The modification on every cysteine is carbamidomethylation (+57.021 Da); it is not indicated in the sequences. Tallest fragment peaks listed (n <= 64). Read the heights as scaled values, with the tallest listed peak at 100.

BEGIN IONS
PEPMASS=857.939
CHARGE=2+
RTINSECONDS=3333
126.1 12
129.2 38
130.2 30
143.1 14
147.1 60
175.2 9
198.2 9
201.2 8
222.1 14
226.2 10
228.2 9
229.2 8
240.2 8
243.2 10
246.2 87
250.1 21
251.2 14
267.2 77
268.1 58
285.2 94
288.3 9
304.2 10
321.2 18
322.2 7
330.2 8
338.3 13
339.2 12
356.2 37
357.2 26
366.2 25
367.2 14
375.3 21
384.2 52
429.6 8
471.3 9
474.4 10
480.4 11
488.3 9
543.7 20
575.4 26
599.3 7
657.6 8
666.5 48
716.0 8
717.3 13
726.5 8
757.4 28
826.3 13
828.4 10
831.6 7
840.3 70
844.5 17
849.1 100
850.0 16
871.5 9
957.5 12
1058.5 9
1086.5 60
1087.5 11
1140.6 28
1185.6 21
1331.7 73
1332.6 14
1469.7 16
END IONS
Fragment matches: 147.1 y1 +K | 246.2 y2 +V | 375.3 y3 +E | 474.4 y4 +V | 575.4 y5 +T | 844.5 y8 +PGD | 1331.7 y12 | 666.5 y12++ | 716.0 y13++ +V | 285.2 b2 +(+42.01)-QN | 384.2 b3 +V | 871.5 b7 | 1140.6 b10 +PGD | 1469.7 b13 +TVE | 129.2 y1-H2O | 228.2 y2-H2O | 657.6 y12-H2O++ | 267.2 b2-H2O | 366.2 b3-H2O | 143.1 a1 | 356.2 a3 | 849.1 p-H2O++ | 1332.6 y12 isotope
Proposed sequence: (+42.01)-QNVPSFRPGDTVEVK - 0.75; anything else - 0.25
Measured neutral mass: 1713.863 Da

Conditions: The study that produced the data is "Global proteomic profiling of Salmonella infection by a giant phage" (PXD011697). The sample: organism: Salmonella enterica serovar Typhimurium; material: cells; medium: M9CA medium with glucose. Digestion was done with trypsin. Instrument for these spectra: Orbitrap Fusion Lumos. Fragment tolerance: 0.5 m/z.